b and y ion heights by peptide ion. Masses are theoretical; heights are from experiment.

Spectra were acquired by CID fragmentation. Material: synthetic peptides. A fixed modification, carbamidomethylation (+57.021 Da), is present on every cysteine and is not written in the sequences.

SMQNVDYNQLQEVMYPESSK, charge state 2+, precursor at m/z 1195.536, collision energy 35
347.138  0.003 [b3]
450.219  0.019 [y4]
461.181  0.011 [b4]
547.272  1.000 [y5]
560.250  0.089 [b5]
599.276  0.002 [y10^2]
675.277  0.039 [b6]
710.336  0.563 [y6]
719.848  0.002 [y12^2]
838.340  0.071 [b7]
841.376  0.519 [y7]
858.401  0.002 [y14^2]
915.914  0.003 [y15^2]
940.444  0.249 [y8]
952.383  0.040 [b8]
965.449  0.004 [y16^2]
1069.487  0.242 [y9]
1080.442  0.070 [b9]
1152.020  0.004 [y19^2]
1197.546  0.004 [y10]
1310.630  0.194 [y11]
1321.584  0.079 [b11]
1438.688  0.118 [y12]
1450.627  0.118 [b12]
1549.695  0.242 [b13]
1552.731  0.293 [y13]
1680.736  0.313 [b14]
1715.795  0.139 [y14]
1830.821  0.325 [y15]
1843.799  0.709 [b15]
1929.890  0.036 [y16]
1940.852  0.007 [b16]

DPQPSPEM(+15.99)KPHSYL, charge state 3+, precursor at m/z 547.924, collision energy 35
213.087  0.022 [b2]
260.132  0.006 [y4^2]
295.165  0.009 [y2]
308.658  0.001 [y5^2]
341.146  0.045 [b3]
372.706  0.008 [y6^2]
382.197  0.007 [y3]
438.198  0.013 [b4]
446.223  0.045 [y7^2]
519.256  0.015 [y4]
525.230  0.032 [b5]
559.271  0.117 [y9^2]
562.258  0.003 [b10^2]
602.787  0.035 [y10^2]
616.309  0.017 [y5]
622.283  0.008 [b6]
630.788  0.017 [b11^2]
651.313  1.000 [y11^2]
674.304  0.030 [b12^2]
715.343  0.059 [y12^2]
744.404  0.007 [y6]
751.326  0.018 [b7]
755.835  0.020 [b13^2]
763.869  0.002 [y13^2]
891.439  0.011 [y7]
898.361  0.003 [b8]
1020.482  0.001 [y8]
1026.456  0.001 [b9]
1117.535  0.005 [y9]
1204.567  0.001 [y10]

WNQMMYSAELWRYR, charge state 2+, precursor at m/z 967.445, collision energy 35
301.130  0.131 [b2]
338.182  0.181 [y2]
429.188  0.196 [b3]
494.283  0.138 [y3]
497.267  0.042 [y7^2]
540.783  0.045 [y8^2]
560.229  0.157 [b4]
622.315  0.116 [y9^2]
680.363  0.163 [y4]
687.835  0.086 [y10^2]
691.269  0.120 [b5]
753.355  0.250 [y11^2]
793.447  1.000 [y5]
798.858  0.028 [b12^2]
817.384  0.316 [y12^2]
854.332  0.141 [b6]
874.406  0.358 [y13^2]
880.390  0.235 [b13^2]
922.489  0.300 [y6]
993.526  0.103 [y7]
1012.402  0.040 [b8]
1080.558  0.196 [y8]
1141.444  0.093 [b9]
1243.622  0.146 [y9]
1254.528  0.046 [b10]
1374.662  0.141 [y10]
1440.608  0.009 [b11]
1505.703  0.054 [y11]
1596.709  0.182 [b12]
1633.761  0.007 [y12]
1759.772  0.240 [b13]

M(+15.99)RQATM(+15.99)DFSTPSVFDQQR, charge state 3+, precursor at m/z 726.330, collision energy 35
252.123  0.005 [b4^2]
273.635  0.001 [y4^2]
302.647  0.012 [b5^2]
303.178  0.038 [y2]
304.144  0.016 [b2]
347.169  0.007 [y5^2]
376.165  0.021 [b6^2]
396.704  0.013 [y6^2]
431.236  0.085 [y3]
432.202  0.025 [b3]
433.678  0.020 [b7^2]
440.220  0.028 [y7^2]
488.746  0.716 [y8^2]
503.239  0.045 [b4]
507.213  0.312 [b8^2]
539.270  0.263 [y9^2]
546.263  0.218 [y4]
550.729  0.129 [b9^2]
601.252  0.443 [b10^2]
604.287  0.044 [b5]
649.779  0.038 [b11^2]
656.320  0.047 [y11^2]
693.295  0.792 [b12^2]
693.331  0.792 [y5]
713.833  0.058 [y12^2]
742.829  0.134 [b13^2]
751.323  0.020 [b6]
787.351  0.037 [y13^2]
792.400  0.144 [y6]
816.363  0.147 [b14^2]
866.349  0.059 [b7]
873.877  0.120 [b15^2]
879.432  0.085 [y7]
937.906  0.066 [b16^2]
976.485  1.000 [y8]
1001.935  0.138 [b17^2]
1013.418  0.132 [b8]
1077.532  0.342 [y9]
1100.450  0.109 [b9]
1164.564  0.097 [y10]
1201.498  0.374 [b10]
1311.633  0.001 [y11]
1426.660  0.004 [y12]
1484.651  0.004 [b13]

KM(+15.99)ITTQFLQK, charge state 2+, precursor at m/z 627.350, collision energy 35
275.171  0.126 [y2]
276.138  0.083 [b2]
296.162  0.004 [b5^2]
332.195  0.003 [y5^2]
382.719  0.002 [y6^2]
388.255  0.146 [y3]
389.222  0.116 [b3]
433.243  0.001 [y7^2]
433.726  0.052 [b7^2]
490.268  0.118 [b8^2]
490.269  0.118 [b4]
535.324  0.214 [y4]
554.297  0.106 [b9^2]
563.302  0.326 [y9^2]
591.317  0.091 [b5]
663.382  0.097 [y5]
719.376  0.141 [b6]
764.430  0.308 [y6]
865.478  0.749 [y7]
866.444  0.531 [b7]
978.562  0.851 [y8]
979.528  0.744 [b8]
1107.587  0.298 [b9]
1125.597  1.000 [y9]

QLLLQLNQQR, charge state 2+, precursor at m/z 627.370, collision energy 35
175.119  0.002 [y1]
242.150  0.243 [b2]
303.178  0.177 [y2]
355.234  0.372 [b3]
393.714  0.054 [y6^2]
431.236  0.366 [y3]
450.257  0.285 [y7^2]
468.318  0.161 [b4]
506.799  0.205 [y8^2]
545.279  0.826 [y4]
563.341  0.028 [y9^2]
596.377  0.179 [b5]
658.363  0.999 [y5]
709.461  0.147 [b6]
786.422  1.000 [y6]
823.504  0.108 [b7]
899.506  0.574 [y7]
951.562  0.051 [b8]
1012.590  0.470 [y8]
1079.621  0.092 [b9]
1125.674  0.011 [y9]

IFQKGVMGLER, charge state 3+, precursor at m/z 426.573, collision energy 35
175.119  0.038 [y1]
209.126  0.009 [y3^2]
237.637  0.027 [y4^2]
259.160  0.008 [b4^2]
261.160  0.190 [b2]
303.157  0.144 [y5^2]
304.162  0.074 [y2]
337.205  0.044 [b6^2]
381.202  0.015 [y7^2]
389.218  0.174 [b3]
402.725  0.099 [b7^2]
417.246  0.183 [y3]
445.250  0.079 [y8^2]
474.267  0.360 [y4]
487.778  0.020 [b9^2]
509.279  1.000 [y9^2]
517.313  0.029 [b4]
552.299  0.026 [b10^2]
574.335  0.029 [b5]
582.813  0.741 [y10^2]
605.308  0.115 [y5]
673.403  0.108 [b6]
704.376  0.009 [y6]
761.397  0.027 [y7]
804.444  0.017 [b7]
861.465  0.009 [b8]
889.492  0.004 [y8]
974.549  0.001 [b9]